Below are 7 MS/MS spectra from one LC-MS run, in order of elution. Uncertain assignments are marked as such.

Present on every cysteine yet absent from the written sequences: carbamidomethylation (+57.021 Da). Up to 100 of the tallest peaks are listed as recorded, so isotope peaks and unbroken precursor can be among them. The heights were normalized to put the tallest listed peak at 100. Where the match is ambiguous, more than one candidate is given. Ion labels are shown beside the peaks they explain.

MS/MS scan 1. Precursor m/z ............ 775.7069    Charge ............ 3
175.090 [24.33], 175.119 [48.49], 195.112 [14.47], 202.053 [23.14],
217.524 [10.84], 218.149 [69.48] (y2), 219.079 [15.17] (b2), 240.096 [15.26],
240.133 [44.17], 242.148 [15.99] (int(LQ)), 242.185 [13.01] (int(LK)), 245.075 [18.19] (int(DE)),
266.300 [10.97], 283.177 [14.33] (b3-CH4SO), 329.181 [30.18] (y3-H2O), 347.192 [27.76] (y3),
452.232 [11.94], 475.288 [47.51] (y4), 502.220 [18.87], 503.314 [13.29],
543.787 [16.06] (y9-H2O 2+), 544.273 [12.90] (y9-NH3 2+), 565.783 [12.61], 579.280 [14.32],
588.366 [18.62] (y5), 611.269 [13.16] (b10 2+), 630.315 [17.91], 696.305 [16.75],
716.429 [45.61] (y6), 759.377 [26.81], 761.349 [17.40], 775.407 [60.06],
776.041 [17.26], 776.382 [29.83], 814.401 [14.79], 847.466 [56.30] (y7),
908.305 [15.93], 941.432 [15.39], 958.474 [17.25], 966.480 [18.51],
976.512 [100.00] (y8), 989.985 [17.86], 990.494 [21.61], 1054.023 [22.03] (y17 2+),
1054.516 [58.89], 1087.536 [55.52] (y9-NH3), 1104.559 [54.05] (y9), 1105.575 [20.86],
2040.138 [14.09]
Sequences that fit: {"AM(+15.99)KDEEKMELQEMQLKEAK": "tentative", "AM(+15.99)KDEEKMEIQEMQLKEAK": "tentative"}
Precursor neutral mass: 2324.099 Da

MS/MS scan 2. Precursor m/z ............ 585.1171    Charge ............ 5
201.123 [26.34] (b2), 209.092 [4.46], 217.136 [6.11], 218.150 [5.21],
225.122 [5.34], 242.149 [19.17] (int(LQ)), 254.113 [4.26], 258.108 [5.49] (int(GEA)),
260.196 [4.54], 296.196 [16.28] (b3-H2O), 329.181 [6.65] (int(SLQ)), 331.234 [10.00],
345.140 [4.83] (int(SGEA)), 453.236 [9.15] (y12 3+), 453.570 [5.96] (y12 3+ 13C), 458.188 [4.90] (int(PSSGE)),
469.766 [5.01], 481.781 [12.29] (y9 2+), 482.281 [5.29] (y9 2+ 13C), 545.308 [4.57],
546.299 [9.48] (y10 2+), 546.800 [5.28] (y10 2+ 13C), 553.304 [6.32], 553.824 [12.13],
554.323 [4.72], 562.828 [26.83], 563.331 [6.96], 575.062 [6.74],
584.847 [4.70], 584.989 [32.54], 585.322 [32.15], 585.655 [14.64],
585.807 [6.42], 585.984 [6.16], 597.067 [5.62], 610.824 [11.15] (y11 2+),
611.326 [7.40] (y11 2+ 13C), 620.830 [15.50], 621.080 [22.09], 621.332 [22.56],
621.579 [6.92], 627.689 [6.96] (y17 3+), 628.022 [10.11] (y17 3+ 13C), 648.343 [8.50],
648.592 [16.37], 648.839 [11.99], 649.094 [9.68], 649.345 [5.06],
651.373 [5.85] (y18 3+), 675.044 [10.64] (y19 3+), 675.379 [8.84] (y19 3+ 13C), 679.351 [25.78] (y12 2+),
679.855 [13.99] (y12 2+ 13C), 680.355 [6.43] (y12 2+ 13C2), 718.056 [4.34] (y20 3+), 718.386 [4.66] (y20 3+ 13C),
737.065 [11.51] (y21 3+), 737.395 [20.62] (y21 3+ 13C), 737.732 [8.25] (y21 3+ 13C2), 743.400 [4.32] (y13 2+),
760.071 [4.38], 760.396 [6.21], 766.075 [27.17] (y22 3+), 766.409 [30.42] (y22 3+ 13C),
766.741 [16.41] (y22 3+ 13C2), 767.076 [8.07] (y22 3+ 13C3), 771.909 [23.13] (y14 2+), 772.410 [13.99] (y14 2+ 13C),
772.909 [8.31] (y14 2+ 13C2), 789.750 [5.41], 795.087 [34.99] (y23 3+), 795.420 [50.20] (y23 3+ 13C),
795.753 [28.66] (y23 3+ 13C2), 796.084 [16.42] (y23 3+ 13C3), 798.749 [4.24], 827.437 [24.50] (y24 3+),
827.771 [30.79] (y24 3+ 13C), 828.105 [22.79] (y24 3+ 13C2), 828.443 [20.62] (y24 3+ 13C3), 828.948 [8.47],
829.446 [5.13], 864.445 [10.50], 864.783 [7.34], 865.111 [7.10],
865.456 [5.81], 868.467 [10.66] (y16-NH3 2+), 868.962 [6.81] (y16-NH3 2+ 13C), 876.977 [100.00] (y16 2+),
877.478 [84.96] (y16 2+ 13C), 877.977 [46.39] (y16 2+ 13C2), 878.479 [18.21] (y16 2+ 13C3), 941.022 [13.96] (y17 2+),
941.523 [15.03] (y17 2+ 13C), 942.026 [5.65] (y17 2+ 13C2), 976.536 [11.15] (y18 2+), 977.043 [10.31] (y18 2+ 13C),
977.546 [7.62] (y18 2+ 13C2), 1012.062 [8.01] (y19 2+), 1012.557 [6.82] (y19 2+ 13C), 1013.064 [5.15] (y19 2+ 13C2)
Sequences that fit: {"LSLQPSSGEAAKPLGKHEEGRFSGLLGR": "firm"}
Mods: none
Elemental formula: C127H209N39O40
Mass error: -1.0 ppm
Matched intensity: 71%
Protein match: Pro-interleukin-16 (IL16, Q14005)
Precursor neutral mass: 2920.549 Da

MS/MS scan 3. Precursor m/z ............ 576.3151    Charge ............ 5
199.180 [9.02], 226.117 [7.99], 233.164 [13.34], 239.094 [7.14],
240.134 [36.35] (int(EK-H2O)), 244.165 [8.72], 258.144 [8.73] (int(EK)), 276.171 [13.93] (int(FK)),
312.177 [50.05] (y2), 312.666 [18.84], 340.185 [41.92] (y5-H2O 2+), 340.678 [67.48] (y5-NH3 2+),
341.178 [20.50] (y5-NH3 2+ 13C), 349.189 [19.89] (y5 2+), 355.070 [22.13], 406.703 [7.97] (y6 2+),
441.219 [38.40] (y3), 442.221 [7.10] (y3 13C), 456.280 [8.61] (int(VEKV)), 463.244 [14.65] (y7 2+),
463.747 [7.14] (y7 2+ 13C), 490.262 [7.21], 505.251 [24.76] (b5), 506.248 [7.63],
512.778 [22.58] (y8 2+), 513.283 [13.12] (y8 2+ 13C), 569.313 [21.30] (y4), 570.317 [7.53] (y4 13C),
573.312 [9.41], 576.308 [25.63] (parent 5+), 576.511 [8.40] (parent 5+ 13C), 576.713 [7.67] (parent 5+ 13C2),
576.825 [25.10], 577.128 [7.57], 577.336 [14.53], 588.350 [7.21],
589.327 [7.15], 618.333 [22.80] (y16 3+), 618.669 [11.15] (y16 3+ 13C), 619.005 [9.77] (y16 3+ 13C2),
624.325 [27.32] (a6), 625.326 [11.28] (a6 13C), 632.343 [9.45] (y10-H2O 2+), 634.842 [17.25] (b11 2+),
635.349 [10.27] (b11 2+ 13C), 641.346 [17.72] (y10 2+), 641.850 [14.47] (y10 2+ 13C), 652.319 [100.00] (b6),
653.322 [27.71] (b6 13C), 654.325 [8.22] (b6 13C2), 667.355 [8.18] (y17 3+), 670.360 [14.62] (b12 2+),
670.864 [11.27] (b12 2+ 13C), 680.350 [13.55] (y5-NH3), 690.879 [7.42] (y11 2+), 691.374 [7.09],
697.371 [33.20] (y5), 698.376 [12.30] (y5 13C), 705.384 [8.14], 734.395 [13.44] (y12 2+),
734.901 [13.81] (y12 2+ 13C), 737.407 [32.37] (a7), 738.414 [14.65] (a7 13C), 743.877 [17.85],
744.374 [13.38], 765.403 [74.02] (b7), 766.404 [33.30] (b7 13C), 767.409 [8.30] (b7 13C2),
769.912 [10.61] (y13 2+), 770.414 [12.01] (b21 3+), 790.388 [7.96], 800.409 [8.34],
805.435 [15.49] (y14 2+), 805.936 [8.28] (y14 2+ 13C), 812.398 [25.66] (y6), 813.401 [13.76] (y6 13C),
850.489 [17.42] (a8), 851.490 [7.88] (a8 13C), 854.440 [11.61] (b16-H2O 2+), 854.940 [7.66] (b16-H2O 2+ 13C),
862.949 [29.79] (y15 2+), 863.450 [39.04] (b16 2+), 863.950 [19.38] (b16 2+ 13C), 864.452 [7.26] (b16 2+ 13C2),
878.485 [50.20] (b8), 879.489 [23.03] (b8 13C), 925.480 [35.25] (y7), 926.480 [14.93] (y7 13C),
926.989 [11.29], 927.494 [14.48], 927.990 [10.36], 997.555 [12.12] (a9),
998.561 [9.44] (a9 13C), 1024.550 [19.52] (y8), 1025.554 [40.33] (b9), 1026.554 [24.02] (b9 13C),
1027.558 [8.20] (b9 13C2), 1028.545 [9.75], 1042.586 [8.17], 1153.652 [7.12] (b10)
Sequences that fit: {"SRGFGFILFKDAASVEKVLDQKEHR": "firm"}
Mods: none
Elemental formula: C130H205N37O37
Mass error: +3.3 ppm
Matched intensity: 84%
Protein match: Heterogeneous nuclear ribonucleoprotein A/B (HNRNPAB, Q99729)
Precursor neutral mass: 2876.539 Da

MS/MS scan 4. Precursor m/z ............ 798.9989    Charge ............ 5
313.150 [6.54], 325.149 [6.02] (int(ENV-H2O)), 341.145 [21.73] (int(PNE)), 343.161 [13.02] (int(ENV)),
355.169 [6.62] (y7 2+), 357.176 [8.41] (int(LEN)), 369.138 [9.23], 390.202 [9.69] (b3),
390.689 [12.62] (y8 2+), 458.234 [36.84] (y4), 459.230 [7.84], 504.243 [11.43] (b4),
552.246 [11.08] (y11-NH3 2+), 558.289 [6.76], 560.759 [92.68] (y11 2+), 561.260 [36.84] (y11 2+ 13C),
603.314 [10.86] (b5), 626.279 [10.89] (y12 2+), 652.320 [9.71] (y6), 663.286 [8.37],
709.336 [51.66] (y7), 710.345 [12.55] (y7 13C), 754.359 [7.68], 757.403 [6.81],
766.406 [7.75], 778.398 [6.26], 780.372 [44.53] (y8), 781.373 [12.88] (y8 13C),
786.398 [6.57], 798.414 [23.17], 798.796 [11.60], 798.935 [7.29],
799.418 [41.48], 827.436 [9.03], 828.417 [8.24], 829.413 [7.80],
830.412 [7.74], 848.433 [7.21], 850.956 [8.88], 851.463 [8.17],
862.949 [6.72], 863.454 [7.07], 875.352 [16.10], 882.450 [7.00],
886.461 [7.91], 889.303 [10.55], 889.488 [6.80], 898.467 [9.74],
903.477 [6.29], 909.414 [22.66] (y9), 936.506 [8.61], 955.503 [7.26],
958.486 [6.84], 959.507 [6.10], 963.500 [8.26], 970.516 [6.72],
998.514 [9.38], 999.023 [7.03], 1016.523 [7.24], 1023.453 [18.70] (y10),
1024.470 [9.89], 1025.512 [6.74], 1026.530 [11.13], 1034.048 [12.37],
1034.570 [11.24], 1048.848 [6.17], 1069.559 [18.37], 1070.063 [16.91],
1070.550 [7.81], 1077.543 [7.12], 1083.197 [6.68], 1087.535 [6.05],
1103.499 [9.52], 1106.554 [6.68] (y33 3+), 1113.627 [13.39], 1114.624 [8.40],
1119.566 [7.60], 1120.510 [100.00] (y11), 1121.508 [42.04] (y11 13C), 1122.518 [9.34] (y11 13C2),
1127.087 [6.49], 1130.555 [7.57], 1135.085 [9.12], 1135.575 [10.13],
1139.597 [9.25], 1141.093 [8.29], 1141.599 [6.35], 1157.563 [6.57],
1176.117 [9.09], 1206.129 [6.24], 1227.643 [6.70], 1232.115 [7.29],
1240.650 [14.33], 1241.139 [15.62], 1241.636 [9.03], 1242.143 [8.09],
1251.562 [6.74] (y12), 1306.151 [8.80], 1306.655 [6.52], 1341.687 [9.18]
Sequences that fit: {"FLENVAAAETEKQVALAQGRAETLAGAMPNEAGGHPDAR": "good"}
Mods: none
Elemental formula: C169H272N52O58S
Mass error: -1.8 ppm
Matched intensity: 48%
Protein match: FH1/FH2 domain-containing protein 1 (FHOD1, Q9Y613)
Precursor neutral mass: 3989.958 Da

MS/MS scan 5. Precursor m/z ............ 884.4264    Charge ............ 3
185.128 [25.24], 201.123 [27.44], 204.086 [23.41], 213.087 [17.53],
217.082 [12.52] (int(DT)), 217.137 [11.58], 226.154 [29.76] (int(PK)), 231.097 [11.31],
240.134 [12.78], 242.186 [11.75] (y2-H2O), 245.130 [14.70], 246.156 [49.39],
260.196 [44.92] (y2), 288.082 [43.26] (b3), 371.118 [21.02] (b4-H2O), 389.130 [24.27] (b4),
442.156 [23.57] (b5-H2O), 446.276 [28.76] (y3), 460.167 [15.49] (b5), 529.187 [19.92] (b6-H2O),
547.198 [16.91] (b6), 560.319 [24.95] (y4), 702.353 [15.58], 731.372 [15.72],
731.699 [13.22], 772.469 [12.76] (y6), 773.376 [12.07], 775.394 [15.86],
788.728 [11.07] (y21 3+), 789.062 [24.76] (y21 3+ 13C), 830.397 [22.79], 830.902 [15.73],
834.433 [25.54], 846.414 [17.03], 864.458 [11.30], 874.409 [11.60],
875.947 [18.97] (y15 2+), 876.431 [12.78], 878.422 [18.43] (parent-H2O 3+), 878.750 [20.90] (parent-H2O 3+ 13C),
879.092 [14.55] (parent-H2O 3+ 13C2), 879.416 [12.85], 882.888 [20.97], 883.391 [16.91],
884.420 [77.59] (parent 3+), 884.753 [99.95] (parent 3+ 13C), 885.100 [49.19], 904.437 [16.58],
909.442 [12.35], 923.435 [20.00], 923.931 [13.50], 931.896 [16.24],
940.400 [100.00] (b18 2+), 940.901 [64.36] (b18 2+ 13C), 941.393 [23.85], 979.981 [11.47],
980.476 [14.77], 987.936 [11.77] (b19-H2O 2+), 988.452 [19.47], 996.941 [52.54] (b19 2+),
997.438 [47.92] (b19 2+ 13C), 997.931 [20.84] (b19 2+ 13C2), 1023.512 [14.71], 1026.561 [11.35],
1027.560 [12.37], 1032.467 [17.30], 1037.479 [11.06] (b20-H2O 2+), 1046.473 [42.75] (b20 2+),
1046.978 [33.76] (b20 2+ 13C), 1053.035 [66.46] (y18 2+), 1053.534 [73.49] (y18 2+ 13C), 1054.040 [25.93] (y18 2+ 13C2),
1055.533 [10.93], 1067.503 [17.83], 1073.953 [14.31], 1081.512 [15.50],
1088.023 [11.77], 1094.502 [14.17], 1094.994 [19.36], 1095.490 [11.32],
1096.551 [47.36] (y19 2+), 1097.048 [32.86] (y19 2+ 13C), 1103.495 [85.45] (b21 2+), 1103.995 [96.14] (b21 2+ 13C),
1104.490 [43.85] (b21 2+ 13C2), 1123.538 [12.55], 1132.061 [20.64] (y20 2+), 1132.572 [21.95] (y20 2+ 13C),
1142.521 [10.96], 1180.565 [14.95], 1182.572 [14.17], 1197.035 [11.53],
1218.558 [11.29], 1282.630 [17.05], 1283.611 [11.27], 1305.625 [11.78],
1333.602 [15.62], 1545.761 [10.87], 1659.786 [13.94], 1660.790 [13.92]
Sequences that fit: {"N(+0.98)GDTASPKEYTAGREADDIVNWLK": "good"}
Mods: deamidation on N1
Elemental formula: C114H175N31O42
Mass error: +2.4 ppm
Matched intensity: 61%
Protein match: Protein disulfide-isomerase (P4HB, P07237)
Precursor neutral mass: 2650.257 Da

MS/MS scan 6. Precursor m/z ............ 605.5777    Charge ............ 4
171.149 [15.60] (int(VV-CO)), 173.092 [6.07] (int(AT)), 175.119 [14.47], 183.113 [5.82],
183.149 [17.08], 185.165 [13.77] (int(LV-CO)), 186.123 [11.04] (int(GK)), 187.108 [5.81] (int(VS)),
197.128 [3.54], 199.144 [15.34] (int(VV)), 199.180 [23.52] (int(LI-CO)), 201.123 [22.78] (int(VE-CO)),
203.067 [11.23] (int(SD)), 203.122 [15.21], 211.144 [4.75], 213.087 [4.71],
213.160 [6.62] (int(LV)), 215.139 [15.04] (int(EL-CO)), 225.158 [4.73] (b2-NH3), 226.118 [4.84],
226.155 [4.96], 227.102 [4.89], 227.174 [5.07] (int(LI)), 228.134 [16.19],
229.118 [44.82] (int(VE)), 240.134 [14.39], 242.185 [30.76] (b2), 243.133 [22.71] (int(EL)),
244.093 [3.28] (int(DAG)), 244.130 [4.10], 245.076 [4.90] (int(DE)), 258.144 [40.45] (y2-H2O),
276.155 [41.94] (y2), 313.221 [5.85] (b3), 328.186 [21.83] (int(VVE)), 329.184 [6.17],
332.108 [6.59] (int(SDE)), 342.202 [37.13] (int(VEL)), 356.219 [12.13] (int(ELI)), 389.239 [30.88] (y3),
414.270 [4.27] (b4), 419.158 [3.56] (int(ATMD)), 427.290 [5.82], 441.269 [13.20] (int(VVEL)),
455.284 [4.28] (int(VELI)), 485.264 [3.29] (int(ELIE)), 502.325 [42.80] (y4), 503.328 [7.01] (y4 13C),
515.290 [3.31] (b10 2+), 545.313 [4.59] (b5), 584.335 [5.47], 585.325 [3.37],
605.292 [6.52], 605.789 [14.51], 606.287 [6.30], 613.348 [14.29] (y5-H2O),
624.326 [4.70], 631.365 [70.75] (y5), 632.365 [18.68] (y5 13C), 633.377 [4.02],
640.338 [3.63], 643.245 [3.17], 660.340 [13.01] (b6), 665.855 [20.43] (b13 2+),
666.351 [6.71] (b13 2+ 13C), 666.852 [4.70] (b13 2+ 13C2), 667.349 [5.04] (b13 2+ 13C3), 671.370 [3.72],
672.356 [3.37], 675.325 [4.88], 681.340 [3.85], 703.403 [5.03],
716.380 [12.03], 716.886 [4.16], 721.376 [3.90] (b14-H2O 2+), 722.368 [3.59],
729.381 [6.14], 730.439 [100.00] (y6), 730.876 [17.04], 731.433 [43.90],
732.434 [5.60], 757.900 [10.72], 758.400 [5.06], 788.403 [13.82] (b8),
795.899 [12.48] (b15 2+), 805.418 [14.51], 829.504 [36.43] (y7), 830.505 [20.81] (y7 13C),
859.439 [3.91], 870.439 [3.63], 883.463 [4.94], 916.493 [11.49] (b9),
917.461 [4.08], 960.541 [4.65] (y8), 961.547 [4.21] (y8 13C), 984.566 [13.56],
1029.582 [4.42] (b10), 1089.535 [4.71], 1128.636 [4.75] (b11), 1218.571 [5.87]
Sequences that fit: {"LKATMDAGKLVSDEMVVELIEK": "firm"}
Mods: none
Elemental formula: C105H183N25O35S2
Mass error: +2.8 ppm
Matched intensity: 72%
Protein match: Adenylate kinase 2, mitochondrial (AK2, P54819)
Precursor neutral mass: 2418.282 Da

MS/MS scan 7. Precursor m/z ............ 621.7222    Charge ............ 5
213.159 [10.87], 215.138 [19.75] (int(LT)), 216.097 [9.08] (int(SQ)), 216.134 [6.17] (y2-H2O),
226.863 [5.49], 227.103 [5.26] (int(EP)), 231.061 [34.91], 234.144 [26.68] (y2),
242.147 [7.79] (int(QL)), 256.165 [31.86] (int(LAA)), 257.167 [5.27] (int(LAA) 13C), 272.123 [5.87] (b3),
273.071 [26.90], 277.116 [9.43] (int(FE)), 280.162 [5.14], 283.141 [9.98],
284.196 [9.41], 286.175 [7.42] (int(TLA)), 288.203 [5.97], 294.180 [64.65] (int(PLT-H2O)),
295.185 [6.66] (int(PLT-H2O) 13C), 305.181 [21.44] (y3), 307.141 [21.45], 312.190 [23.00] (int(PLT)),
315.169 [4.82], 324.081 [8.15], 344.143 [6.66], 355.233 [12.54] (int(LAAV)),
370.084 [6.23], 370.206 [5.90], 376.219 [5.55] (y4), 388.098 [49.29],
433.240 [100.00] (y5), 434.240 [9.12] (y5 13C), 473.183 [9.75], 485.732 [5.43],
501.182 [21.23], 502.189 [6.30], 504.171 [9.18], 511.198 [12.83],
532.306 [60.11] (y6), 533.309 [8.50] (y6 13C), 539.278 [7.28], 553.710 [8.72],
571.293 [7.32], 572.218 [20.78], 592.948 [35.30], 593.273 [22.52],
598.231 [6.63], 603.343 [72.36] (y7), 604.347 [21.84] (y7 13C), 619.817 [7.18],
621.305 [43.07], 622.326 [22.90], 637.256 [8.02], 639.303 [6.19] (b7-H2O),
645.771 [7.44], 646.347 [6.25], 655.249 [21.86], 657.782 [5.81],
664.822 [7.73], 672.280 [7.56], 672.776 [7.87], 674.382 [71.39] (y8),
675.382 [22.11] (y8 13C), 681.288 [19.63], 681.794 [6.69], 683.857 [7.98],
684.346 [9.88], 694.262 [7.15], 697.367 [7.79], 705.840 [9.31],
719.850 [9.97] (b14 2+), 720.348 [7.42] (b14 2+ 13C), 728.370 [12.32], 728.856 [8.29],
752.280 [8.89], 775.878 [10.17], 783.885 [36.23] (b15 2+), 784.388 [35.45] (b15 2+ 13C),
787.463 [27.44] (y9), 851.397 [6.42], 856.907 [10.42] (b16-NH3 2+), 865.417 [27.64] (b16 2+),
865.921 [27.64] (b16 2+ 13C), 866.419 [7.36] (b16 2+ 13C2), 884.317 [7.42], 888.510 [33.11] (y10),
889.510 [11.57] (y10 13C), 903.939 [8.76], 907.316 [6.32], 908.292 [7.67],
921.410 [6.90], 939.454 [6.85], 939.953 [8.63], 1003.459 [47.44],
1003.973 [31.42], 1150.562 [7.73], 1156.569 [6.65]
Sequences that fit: {"AEASQLGHKVSQMAQYFEPLTLAAVGAASK at M+1": "good"}
Mods: none
Elemental formula: C137H219N37O43S
Matched intensity: 53%
Protein match: Talin-1 (TLN1, Q9Y490)
Precursor neutral mass: 3103.575 Da (M+1 peak)

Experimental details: Species sampled: Homo sapiens. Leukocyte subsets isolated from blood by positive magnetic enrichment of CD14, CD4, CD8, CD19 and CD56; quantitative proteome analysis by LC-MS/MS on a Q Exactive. Recorded for this sample: clinical group: rheumatoid arthritis; material: CD14+ monocytes; method: LC-MS/MS Q Exactive. The proteins had been digested by trypsin. Spectra were acquired by HCD fragmentation.